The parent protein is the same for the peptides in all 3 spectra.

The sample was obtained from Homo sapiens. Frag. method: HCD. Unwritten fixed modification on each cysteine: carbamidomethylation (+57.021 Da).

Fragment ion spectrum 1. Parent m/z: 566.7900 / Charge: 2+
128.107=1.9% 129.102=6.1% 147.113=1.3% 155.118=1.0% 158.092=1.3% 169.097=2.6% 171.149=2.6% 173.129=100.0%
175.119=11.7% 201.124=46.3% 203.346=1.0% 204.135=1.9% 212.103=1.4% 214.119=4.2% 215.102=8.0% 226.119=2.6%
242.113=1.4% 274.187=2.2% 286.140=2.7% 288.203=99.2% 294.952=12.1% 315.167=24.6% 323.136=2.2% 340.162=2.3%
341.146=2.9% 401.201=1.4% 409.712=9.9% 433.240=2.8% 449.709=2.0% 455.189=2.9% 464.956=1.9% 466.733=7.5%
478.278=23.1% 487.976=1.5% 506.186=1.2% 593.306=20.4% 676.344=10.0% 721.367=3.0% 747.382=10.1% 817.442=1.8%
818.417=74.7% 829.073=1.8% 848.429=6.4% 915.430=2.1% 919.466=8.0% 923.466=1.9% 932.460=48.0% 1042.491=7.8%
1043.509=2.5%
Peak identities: a2 173.129 | y7 818.417 | y8 932.460 | b2 201.124 | b3 315.167 | y4 478.278 | y5 593.306 | y1 175.119 | y7++ 409.712 | y8++ 466.733 | internal VN 214.119 | y6 721.367 | internal NPQN[+0.9840] 455.189 | internal PQN[+0.9840] 341.146 | internal PQ 226.119 | internal NPQ 340.162 | y2 274.187 | y8-NH3 915.430 | y7-NH3++ 401.201 | internal NP 212.103 | y1-NH3 158.092
Sequences that fit:
1. TVNPQN[+0.9840]GFVR (0.99)

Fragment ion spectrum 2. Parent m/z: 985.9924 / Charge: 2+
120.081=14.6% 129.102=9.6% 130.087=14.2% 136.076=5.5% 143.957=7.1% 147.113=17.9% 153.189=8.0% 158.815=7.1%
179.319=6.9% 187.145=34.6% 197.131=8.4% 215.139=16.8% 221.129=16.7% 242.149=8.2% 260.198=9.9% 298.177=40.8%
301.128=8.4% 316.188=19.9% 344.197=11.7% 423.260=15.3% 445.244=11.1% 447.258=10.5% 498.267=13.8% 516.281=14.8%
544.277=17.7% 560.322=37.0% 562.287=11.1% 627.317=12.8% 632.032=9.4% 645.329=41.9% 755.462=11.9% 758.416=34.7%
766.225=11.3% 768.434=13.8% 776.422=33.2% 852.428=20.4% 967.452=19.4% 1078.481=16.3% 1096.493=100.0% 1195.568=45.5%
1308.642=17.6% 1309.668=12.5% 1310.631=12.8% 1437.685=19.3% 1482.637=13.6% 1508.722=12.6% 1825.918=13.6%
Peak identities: y8 1096.493 | y9 1195.568 | b6-H2O 645.329 | b3-H2O 298.177 | y4 560.322 | b7-H2O 758.416 | a2 187.145 | b7 776.422 | y6 852.428 | b3 316.188 | y7 967.452 | y11 1437.685 | y1 147.113 | y10 1308.642 | b2 215.139 | y8-H2O 1078.481 | y3 423.260 | b5-H2O 516.281 | Imm-F 120.081 | y1-NH3 130.087 | y12 1508.722 | b4-H2O 445.244 | y2 260.198 | y1-H2O 129.102 | internal HY 301.128 | b2-H2O 197.131 | Imm-Y 136.076
Sequences that fit:
1. TLTFAELVEDYEHYIK (0.99)

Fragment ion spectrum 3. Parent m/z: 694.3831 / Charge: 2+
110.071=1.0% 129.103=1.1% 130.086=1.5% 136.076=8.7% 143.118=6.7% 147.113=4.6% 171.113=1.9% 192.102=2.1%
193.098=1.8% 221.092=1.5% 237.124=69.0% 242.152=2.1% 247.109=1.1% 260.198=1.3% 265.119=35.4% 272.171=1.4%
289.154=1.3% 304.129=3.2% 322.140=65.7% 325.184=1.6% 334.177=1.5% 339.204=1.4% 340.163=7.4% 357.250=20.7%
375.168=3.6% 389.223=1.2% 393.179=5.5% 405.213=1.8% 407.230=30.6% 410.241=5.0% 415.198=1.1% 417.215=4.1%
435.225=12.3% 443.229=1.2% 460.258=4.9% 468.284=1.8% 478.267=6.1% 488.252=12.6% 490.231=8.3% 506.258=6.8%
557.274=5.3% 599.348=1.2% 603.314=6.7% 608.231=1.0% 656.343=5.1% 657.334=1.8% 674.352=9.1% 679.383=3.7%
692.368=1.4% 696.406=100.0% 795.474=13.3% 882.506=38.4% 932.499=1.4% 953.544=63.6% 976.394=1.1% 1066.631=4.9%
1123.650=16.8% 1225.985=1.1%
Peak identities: y6 696.406 | a2 237.124 | b3 322.140 | y9 953.544 | y8 882.506 | b2 265.119 | a4 407.230 | y3 357.250 | y11 1123.650 | y7 795.474 | b5-H2O 488.252 | b4 435.225 | b7-H2O 674.352 | Imm-Y 136.076 | internal PNQ 340.163 | b5 506.258 | internal GI-CO 143.118 | a5 478.267 | y10 1066.631 | y1 147.113 | b4-H2O 417.215 | y6-NH3 679.383 | b3-H2O 304.129 | internal GIA 242.152 | internal GI 171.113 | internal YGIA 405.213 | internal YG-CO 193.098 | y4-NH3 468.284 | y1-NH3 130.086 | internal YGI 334.177 | internal YG 221.092 | internal QPL 339.204 | b7 692.368 | y2 260.198 | y5 599.348 | y1-H2O 129.103 | b2-H2O 247.109
Sequences that fit:
1. TYGIASVPNQPLK (0.99)

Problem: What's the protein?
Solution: Probable ATP-dependent RNA helicase DDX20 (DDX20, Q9UHI6).

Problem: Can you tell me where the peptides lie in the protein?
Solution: TYGIASVPNQPLK (461-473), TLTFAELVEDYEHYIK (588-603), TVNPQNGFVR (623-632).

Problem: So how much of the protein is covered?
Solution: Sequence coverage: 39/824 residues, 5%.